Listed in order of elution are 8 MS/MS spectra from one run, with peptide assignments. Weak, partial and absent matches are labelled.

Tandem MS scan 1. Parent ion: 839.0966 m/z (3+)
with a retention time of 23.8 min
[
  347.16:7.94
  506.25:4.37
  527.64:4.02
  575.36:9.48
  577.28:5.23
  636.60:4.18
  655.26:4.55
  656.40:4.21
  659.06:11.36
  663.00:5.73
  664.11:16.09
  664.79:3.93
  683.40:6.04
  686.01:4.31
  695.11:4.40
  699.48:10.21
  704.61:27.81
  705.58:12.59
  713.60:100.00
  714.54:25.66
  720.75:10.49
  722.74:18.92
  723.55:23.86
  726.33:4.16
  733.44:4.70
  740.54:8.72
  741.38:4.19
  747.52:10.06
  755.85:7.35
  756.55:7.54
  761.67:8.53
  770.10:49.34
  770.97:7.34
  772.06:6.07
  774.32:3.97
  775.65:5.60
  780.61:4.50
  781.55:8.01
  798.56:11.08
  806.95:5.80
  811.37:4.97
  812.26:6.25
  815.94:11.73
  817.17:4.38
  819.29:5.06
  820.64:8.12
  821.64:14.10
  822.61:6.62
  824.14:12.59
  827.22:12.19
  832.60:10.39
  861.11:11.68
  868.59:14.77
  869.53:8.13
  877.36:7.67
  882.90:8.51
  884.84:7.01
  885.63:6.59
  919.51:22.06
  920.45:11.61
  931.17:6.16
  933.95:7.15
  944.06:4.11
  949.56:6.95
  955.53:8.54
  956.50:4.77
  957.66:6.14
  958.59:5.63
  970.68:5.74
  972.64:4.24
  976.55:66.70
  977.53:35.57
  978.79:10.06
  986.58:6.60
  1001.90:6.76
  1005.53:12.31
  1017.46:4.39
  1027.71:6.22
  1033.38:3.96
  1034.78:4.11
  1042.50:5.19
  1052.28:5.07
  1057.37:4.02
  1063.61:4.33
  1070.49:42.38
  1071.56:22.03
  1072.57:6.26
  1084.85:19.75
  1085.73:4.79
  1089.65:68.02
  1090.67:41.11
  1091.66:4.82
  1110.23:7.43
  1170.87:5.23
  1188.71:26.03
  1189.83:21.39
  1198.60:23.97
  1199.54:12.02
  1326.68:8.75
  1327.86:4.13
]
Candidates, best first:
* AYRDASGFSDQKVIGSGTVLDTAR selected as M+1 [0.85]
* AYRDASGFSDQ(deam)KVIGSGTVLDTAR [0.10]
A deamidated peptide is hard to tell from a heavier isotope of the unmodified one.
Precursor neutral mass: 2514.268 Da (M+1 peak)
Explained peaks for the first candidate: 347.16: y_3+; 506.25: b_4+; 575.36: y_5+; 577.28: b_5+; 659.06: y_13++; 664.11: b_12++; 704.61: b_13-H2O++; 713.60: b_13++; 770.10: b_14++; 780.61: y_15++; 798.56: b_15++; 824.14: y_16++; 832.60: y_8+; 919.51: y_9+; 920.45: y_9+ iso1; 955.53: b_9+; 956.50: b_9+ iso1; 970.68: b_19++; 976.55: y_10+; 977.53: y_10+ iso1; 1070.49: b_10+; 1071.56: b_10+ iso1; 1084.85: b_21++; 1089.65: y_11+; 1090.67: y_11+ iso1; 1188.71: y_12+; 1189.83: y_12+ iso1; 1198.60: b_11+; 1199.54: b_11+ iso1; 1326.68: b_12+; 1327.86: b_12+ iso1

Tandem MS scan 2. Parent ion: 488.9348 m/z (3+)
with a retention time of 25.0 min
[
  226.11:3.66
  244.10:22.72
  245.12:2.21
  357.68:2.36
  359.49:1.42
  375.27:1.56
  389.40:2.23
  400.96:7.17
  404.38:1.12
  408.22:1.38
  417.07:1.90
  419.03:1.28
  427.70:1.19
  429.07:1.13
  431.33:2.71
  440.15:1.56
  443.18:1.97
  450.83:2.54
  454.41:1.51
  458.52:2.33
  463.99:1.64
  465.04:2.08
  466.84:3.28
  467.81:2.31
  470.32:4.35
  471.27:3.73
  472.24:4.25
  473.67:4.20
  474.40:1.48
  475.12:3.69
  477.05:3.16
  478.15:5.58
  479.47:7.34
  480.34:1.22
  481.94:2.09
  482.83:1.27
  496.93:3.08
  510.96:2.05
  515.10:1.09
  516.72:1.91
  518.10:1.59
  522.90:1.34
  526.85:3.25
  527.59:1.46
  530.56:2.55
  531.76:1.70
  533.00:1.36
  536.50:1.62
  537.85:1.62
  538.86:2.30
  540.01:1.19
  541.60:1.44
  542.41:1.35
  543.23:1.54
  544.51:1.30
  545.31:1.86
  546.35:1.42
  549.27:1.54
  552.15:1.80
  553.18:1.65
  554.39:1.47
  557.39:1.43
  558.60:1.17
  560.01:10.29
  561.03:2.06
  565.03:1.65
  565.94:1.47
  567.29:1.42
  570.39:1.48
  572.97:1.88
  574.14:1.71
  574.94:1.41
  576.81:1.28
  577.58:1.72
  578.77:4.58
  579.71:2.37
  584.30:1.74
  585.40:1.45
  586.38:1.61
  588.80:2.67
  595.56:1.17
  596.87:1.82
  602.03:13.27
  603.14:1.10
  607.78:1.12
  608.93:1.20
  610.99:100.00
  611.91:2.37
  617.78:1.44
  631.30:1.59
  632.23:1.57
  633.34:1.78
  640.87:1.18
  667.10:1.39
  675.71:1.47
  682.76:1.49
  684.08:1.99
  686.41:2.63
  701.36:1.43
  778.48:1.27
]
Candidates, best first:
* PKYEIM(ox)TILDPK selected as M+1 [0.99]
Precursor neutral mass: 1463.783 Da (M+1 peak)
Explained peaks: 244.10: y_2+; 472.24: y_4+; 496.93: b_8++; 602.03: b_10-H2O++; 610.99: b_10++; 686.41: y_6+

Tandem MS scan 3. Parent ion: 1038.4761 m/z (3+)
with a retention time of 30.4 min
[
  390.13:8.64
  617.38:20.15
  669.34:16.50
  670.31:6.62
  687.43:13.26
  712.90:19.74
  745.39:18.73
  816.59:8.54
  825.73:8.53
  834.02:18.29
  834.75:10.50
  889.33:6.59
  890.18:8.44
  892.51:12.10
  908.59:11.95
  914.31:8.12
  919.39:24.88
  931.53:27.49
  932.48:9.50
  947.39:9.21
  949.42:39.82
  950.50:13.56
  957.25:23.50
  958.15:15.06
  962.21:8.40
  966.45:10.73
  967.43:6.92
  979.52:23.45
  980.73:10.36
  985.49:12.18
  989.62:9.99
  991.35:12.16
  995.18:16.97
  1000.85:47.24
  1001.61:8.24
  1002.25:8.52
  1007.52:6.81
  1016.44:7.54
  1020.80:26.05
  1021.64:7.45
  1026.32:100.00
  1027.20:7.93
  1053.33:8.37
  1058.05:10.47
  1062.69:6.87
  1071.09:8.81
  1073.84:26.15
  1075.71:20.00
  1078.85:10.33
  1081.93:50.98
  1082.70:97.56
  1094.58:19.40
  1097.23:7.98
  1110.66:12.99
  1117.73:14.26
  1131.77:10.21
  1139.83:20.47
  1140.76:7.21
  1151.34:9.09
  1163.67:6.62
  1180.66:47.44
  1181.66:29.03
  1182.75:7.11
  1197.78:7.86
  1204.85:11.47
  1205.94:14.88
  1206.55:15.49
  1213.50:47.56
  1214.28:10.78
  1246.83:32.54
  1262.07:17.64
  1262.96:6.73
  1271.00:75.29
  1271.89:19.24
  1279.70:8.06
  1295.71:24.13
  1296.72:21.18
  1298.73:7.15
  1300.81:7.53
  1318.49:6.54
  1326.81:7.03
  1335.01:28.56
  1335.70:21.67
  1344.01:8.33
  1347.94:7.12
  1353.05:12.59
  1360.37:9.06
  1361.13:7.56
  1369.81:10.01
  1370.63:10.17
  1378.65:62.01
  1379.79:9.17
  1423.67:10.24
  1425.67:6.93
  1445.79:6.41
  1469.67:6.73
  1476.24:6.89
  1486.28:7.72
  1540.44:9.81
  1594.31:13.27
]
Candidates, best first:
* ENISKDFDYGFENEKDSN(deam)SFQNISQR selected as M+1 [0.85]
* other [0.15]
Precursor neutral mass: 3112.406 Da (M+1 peak)
Explained peaks: 390.13: y_3+; 617.38: y_5+; 669.34: b_6-H2O+; 687.43: b_6+; 712.90: y_12++; 745.39: y_6+; 834.75: y_14++; 892.51: y_7+; 949.42: b_8+; 950.50: b_8+ iso1; 966.45: b_16++; 979.52: y_8+; 1000.85: y_17++; 1082.70: y_18++; 1094.58: y_9+; 1163.67: y_10-H2O+; 1213.50: y_20++; 1271.00: y_21++; 1298.73: b_11-H2O+; 1335.01: y_22++; 1378.65: y_23++; 1445.79: b_12+; 1469.67: b_25++

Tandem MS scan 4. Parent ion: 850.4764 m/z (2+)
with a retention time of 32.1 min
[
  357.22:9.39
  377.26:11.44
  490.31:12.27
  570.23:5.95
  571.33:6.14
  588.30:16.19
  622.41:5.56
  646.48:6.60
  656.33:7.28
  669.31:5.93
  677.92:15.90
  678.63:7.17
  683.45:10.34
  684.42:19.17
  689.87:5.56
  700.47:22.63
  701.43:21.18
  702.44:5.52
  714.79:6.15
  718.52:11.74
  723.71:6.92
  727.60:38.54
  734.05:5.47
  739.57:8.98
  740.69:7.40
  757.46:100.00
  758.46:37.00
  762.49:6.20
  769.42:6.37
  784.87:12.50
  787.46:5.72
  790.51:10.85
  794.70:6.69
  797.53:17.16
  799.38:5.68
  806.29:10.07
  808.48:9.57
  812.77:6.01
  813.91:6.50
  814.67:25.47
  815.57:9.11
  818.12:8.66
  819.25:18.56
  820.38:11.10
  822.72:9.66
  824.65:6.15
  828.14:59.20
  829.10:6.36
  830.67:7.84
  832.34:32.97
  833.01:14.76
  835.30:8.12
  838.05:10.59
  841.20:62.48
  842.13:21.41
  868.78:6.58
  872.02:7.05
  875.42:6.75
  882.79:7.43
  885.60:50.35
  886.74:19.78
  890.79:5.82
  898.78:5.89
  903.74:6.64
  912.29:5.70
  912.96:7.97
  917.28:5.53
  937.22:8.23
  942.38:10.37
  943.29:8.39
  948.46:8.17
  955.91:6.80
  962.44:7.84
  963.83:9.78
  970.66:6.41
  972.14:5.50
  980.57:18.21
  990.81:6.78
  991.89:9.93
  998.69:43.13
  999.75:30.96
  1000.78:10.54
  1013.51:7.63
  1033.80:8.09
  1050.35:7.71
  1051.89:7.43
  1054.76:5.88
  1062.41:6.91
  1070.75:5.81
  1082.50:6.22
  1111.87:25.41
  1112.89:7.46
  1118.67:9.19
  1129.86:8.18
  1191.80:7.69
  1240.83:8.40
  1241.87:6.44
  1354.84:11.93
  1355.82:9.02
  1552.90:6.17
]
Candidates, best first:
* MNVNEIIKGPILTEK selected as M+1 [0.99]
Precursor neutral mass: 1698.938 Da (M+1 peak)
Explained peaks: 377.26: y_3+; 490.31: y_4+; 570.23: b_5-H2O+; 571.33: b_5-NH3+; 588.30: b_5+; 677.92: y_12++; 683.45: y_6-NH3+ or b_6-H2O+; 684.42: b_6-NH3+; 700.47: y_6+; 701.43: b_6+; 702.44: b_6+ iso1; 718.52: y_13-H2O++; 727.60: y_13++; 757.46: y_7+; 758.46: y_7+ iso1; 797.53: b_7-NH3+; 841.20: precursor-H2O++; 885.60: y_8+; 886.74: y_8+ iso1; 998.69: y_9+; 999.75: y_9+ iso1; 1111.87: y_10+; 1112.89: y_10+ iso1; 1191.80: b_11-H2O+; 1240.83: y_11+; 1241.87: y_11+ iso1; 1354.84: y_12+; 1355.82: y_12+ iso1; 1552.90: b_14+

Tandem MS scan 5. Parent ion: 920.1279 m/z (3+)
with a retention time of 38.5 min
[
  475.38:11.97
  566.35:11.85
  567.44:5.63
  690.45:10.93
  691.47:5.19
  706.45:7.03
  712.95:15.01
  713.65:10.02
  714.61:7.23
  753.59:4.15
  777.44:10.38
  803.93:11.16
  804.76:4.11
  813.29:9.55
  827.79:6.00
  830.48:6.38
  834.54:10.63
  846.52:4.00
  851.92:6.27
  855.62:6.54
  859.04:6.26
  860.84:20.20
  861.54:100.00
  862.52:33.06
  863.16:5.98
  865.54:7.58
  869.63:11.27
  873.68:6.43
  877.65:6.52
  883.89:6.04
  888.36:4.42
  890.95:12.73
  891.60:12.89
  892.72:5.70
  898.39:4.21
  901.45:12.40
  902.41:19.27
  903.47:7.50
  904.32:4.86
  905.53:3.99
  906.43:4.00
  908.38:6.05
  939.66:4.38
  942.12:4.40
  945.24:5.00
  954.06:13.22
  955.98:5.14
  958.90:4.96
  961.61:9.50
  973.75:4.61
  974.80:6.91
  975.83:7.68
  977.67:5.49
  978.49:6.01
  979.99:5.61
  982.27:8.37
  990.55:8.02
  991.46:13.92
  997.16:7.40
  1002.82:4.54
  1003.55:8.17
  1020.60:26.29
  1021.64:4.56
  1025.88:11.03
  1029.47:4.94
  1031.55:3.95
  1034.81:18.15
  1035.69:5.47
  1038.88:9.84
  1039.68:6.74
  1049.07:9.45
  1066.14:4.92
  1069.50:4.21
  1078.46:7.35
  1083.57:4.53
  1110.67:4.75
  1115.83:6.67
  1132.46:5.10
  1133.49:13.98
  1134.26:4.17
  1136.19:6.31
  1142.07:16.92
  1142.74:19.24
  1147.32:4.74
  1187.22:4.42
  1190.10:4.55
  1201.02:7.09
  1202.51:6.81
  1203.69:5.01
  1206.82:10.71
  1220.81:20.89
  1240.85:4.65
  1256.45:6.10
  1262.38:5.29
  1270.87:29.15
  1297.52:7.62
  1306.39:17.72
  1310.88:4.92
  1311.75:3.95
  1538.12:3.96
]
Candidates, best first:
* VHLDQAGIYLAEGGISLENSSQEQAK selected as M+1 [0.95]
Precursor neutral mass: 2757.362 Da (M+1 peak)
Explained peaks: 475.38: y_4+; 690.45: y_6+; 691.47: y_6+ iso1; 712.95: b_14++; 777.44: y_7+; 813.29: b_16++; 834.54: b_8+; 860.84: b_17-H2O++; 869.63: b_17++; 891.60: y_8+; 892.72: y_8+ iso1; 982.27: b_19-H2O++; 991.46: b_19++; 1003.55: y_9-NH3+; 1020.60: y_9+; 1021.64: y_9+ iso1; 1025.88: b_20-H2O++; 1034.81: b_20++; 1038.88: y_20-H2O++; 1110.67: b_10+; 1133.49: y_10+ or b_22-H2O++; 1142.07: b_22++; 1147.32: y_22++; 1206.82: b_23++; 1220.81: y_11+; 1270.87: b_24++; 1306.39: b_25++; 1310.88: b_12+; 1311.75: b_12+ iso1

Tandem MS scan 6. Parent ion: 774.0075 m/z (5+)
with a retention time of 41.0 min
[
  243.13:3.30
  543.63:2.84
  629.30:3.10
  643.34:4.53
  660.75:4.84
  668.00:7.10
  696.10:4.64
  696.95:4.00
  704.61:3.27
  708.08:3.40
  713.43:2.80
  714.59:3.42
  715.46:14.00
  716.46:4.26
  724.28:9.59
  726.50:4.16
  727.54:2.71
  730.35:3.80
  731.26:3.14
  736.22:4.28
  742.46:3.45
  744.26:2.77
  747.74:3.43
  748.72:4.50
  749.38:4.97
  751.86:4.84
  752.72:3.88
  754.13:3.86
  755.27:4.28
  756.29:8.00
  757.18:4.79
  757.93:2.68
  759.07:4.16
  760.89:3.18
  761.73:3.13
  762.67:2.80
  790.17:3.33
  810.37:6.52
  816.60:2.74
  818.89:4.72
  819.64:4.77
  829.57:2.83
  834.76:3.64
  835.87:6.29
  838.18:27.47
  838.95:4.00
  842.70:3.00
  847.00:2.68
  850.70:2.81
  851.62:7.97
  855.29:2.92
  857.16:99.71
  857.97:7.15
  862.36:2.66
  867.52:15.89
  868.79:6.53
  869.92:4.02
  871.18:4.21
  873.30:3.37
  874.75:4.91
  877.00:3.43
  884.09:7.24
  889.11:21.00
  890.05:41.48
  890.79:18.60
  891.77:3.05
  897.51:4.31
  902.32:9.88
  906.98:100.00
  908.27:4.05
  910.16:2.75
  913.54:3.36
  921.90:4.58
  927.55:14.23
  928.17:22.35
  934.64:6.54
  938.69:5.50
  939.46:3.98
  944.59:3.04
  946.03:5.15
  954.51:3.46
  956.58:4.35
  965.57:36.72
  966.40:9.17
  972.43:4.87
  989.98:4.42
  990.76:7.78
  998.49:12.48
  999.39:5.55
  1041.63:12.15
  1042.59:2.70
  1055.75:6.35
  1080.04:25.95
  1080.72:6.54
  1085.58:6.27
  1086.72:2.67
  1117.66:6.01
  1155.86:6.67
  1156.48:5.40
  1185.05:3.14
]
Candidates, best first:
* IEASDLDEVLLVGGSTRMPAVQSM(ox)IEHTLNKKPNR selected as M+1 [0.40]
* IEASDLDEVLLVGGSTRMPAVQSM(ox)IEHTLNKKPN(deam)R [0.25]
* IEASDLDEVLLVGGSTRMPAVQ(deam)SM(ox)IEHTLNKKPNR [0.10]
* IEASDLDEVLLVGGSTRMPAVQSM(ox)IEHTLN(deam)KKPNR [0.05]
* other [0.20]
Precursor neutral mass: 3865.001 Da (M+1 peak)
Explained peaks for the first candidate: 243.13: b_2+; 629.30: b_6+; 744.26: b_7+; 756.29: y_6+ or y_19+++; 838.18: y_22+++; 857.16: y_23+++; 873.30: b_8+; 890.05: y_24+++; 927.55: y_25+++; 965.57: y_26+++; 972.43: b_9+; 998.49: y_27+++; 1041.63: y_28+++; 1080.04: y_29+++; 1085.58: b_10+; 1086.72: b_10+ iso1

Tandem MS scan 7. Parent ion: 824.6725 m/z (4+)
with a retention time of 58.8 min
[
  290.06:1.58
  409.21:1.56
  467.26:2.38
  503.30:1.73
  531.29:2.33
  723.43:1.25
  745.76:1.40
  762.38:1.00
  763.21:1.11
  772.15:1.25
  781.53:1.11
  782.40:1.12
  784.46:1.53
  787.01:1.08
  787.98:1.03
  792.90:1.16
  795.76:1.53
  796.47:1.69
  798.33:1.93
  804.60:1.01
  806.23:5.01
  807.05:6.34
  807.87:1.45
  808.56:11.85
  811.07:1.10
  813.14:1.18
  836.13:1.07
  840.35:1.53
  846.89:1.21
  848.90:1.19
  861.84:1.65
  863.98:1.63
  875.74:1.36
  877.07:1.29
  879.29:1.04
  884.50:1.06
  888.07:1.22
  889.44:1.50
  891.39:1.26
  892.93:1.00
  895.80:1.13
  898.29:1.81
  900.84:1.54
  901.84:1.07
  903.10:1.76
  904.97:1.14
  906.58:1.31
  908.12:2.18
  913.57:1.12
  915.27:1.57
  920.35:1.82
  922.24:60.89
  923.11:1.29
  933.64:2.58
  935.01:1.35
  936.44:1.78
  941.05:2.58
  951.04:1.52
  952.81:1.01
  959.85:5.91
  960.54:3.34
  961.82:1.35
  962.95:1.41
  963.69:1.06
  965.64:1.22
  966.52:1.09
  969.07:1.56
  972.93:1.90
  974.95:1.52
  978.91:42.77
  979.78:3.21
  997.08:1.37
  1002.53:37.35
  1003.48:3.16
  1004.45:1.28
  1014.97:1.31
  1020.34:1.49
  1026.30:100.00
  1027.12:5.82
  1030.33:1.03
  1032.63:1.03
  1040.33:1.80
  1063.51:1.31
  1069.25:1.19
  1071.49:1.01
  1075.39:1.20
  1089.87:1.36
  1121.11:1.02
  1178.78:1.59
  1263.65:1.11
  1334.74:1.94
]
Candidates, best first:
* AM(ox)AAGIPGIRVDGNDLLASYEVIKEAVDYAR selected as M+2 [0.80]
* AM(ox)AAGIPGIRVDGN(deam)DLLASYEVIKEAVDYAR selected as M+1 [0.15]
A deamidated peptide is hard to tell from a heavier isotope of the unmodified one.
Precursor neutral mass: 3294.661 Da (M+2 peak)
Explained peaks for the first candidate: 531.29: b_6+; 806.23: y_7-NH3+; 922.24: y_25+++; 933.64: y_8-H2O+; 959.85: y_26+++; 978.91: y_27+++; 1002.53: y_28+++; 1026.30: y_29+++ or y_18-H2O++

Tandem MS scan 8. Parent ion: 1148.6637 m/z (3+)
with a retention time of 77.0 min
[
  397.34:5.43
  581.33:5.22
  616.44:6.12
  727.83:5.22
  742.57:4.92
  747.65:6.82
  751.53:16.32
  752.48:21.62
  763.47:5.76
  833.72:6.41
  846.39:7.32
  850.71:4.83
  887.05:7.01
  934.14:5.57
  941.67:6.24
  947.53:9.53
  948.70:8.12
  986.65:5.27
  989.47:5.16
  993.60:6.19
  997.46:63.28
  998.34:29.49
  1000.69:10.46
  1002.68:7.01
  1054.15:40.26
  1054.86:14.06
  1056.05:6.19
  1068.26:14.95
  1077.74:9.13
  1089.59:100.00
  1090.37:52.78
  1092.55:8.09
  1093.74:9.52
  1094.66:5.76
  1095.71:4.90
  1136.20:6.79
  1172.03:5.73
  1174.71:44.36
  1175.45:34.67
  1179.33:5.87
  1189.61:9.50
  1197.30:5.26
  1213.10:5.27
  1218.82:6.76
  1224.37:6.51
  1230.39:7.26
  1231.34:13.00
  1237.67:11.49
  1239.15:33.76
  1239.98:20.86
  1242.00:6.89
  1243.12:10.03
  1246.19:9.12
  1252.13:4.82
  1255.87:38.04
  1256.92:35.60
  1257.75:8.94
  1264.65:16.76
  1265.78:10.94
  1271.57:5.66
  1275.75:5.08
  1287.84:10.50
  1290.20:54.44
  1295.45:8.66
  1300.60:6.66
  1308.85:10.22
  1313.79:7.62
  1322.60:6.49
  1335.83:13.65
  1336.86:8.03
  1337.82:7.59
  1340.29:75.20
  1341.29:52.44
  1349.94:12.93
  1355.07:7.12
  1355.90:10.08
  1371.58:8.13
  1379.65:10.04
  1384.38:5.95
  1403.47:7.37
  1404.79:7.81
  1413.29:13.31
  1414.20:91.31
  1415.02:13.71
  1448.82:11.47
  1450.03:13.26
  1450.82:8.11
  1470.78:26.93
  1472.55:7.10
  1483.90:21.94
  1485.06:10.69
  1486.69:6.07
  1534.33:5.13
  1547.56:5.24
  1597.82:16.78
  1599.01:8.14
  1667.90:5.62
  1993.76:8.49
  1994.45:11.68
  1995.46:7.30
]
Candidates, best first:
* VGMSQLFTTEGIAIPVSIIEVPEN(deam)IVTKIITK selected as M+2 [0.90]
Precursor neutral mass: 3442.969 Da (M+2 peak)
Explained peaks: 616.44: b_6+; 763.47: b_7+; 947.53: b_9-H2O+; 997.46: y_18++; 1054.15: y_19++; 1089.59: y_20++; 1093.74: b_21++; 1174.71: y_22++; 1230.39: y_23-H2O++; 1239.15: y_23++; 1264.65: b_12+; 1265.78: b_12+ iso1; 1290.20: y_24++; 1335.83: b_13+; 1336.86: b_13+ iso1; 1340.29: y_25++; 1355.90: y_12+; 1414.20: y_26++; 1448.82: b_14+; 1470.78: y_27++; 1534.33: y_28++; 1597.82: b_30++ or y_14+; 1994.45: y_18+; 1995.46: y_18+ iso1

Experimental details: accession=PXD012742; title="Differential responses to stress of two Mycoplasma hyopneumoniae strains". Species listed for the study: Mesomycoplasma hyopneumoniae J and Mesomycoplasma hyopneumoniae 7448. The study compares proteome responses to heat and oxidative stress between a pathogenic (7448) and a non-pathogenic (J) strain of Mycoplasma hyopneumoniae. Cultures of each strain were grown under control or stress conditions, with biological replicates each analysed twice by LC-MS/MS. Protein extracts TCA-acetone precipitated, urea solubilised, reduced, alkylated, trypsin digested, HLB desalted; nanoLC on PepMap C18 with Orbitrap Elite data-dependent top-15 MS/MS, two technical replicates per biological replicate. Sample conditions: strain: 7448; treatment: control (no stress). Cleaved with trypsin. Setup: LTQ Orbitrap Elite, CID. Fragment masses are of low resolution, good to about 0.5 m/z.